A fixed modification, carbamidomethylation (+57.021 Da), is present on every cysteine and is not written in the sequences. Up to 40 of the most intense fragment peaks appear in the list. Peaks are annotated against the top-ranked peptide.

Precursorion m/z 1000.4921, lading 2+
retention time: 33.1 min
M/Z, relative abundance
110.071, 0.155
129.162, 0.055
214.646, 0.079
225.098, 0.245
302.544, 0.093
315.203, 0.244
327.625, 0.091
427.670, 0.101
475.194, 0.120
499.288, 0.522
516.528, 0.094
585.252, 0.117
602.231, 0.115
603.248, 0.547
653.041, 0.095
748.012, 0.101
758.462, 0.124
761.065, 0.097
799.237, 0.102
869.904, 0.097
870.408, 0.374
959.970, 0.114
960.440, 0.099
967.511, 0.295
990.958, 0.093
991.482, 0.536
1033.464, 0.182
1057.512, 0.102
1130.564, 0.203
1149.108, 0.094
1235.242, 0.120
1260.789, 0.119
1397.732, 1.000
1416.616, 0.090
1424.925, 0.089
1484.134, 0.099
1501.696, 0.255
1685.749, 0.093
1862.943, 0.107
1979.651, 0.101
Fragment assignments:
mz,ion
1397.732,y13
603.248,b5
991.482,prec-H2O(2+)
499.288,y5
870.408,b8
967.511,y9
1501.696,b13
225.098,b2
315.203,y3
1130.564,y10
1033.464,b9
110.071,imm H
475.194,b4
Proposed peptide: HSSYQPAVYPEEIPSPAK (0.90)
Mods: none; Calculated mass: 1998.9687 Da; Matched intensity: 64%; Backbone bonds with an ion: 7 of 17; Neutral mass: 1998.970 Da; Stretches of unproven order: H1-S2, S3-Y4, P6-V8, P10-I13, P14-S15, P16-K18

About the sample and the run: Recorded for this sample: run type: standard. Fragmentation type: HCD. No biological sample was used; the peptides were synthesised.